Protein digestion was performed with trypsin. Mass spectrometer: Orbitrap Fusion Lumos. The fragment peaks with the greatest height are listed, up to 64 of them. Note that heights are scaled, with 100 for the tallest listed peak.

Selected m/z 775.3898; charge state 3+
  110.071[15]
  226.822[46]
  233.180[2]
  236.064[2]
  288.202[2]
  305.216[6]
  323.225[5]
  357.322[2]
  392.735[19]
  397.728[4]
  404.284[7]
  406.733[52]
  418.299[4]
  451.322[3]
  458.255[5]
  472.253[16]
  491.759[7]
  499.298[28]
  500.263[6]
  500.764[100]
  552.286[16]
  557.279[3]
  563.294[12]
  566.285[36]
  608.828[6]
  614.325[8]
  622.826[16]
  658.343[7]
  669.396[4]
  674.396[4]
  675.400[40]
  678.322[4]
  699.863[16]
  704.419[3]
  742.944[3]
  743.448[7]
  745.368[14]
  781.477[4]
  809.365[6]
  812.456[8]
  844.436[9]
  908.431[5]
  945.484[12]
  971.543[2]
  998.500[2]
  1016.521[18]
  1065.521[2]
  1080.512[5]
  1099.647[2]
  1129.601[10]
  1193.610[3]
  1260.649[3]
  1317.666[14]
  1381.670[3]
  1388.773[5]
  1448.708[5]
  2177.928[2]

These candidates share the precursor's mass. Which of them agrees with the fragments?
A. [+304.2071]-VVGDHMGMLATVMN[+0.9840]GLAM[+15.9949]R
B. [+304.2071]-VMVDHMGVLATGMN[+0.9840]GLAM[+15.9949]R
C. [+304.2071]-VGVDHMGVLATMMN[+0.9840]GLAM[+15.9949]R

A, which is [+304.2071]-VVGDHMGMLATVMN[+0.9840]GLAM[+15.9949]R. Matches among the b and y ions: 16 for A, 4 for B and 10 for C.

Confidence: 98%
What each peak is: 563.294 y5, 678.322 y6, 809.365 y7, 908.431 y8, 1080.512 y10, 1193.610 y11, 1381.670 y13, 404.284 b1, 675.400 b4, 812.456 b5, 406.733 b5 2+, 472.253 b6 2+, 500.764 b7 2+, 566.285 b8 2+, 622.826 b9 2+, 658.343 b10 2+, 499.298 y5-CH4SO, 614.325 y6-CH4SO, 745.368 y7-CH4SO, 844.436 y8-CH4SO, 945.484 y9-CH4SO, 1016.521 y10-CH4SO, 1129.601 y11-CH4SO, 1260.649 y12-CH4SO, 1317.666 y13-CH4SO, 1448.708 y14-CH4SO, 397.728 b5-H2O 2+, 491.759 b7-H2O 2+, 557.279 b8-H2O 2+, 699.863 b11-H2O 2+, 110.071 imm(H), 305.216 intact tag